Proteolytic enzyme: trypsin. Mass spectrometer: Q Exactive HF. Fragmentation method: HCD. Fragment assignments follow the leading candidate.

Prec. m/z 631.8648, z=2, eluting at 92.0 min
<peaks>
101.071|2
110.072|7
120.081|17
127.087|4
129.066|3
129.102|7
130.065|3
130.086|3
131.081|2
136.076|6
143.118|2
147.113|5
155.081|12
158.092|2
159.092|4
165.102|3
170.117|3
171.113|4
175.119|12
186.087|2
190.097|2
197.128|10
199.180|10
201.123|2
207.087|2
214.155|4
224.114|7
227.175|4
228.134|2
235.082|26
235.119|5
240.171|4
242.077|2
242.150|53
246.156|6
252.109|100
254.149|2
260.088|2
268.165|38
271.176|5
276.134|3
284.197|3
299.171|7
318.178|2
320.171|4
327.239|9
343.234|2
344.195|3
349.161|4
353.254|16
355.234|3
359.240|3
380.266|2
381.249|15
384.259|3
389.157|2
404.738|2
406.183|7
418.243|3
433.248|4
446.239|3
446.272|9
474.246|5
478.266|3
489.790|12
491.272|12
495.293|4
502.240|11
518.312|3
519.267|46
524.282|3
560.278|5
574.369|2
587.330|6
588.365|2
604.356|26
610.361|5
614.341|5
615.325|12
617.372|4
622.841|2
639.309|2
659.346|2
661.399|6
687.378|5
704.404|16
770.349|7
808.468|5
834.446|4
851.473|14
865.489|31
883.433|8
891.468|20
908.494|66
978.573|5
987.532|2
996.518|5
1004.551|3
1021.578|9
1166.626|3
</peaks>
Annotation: 101.071 = a2; 120.081 = imm. F; 129.066 = b2; 158.092 = y1-NH3; 175.119 = y1; 214.155 = a3; 242.150 = b3; 246.156 = y2; 284.197 = internal-GLI; 327.239 = a4; 344.195 = y6-NH3++; 355.234 = b4; 359.240 = y3; 446.239 = y8-NH3++; 446.272 = y4; 617.372 = y5; 687.378 = y6-NH3; 704.404 = y6; 834.446 = y7-NH3; 851.473 = y7; 891.468 = y8-NH3; 908.494 = y8; 1004.551 = y9-NH3; 1021.578 = y9
Likeliest peptide: AGLIGFSK(+43.01)SLAR [probable]
Modified residues: carbamylation on K8
Mass error: +0.6 ppm
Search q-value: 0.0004
Residues whose order the peaks leave open: A1-G2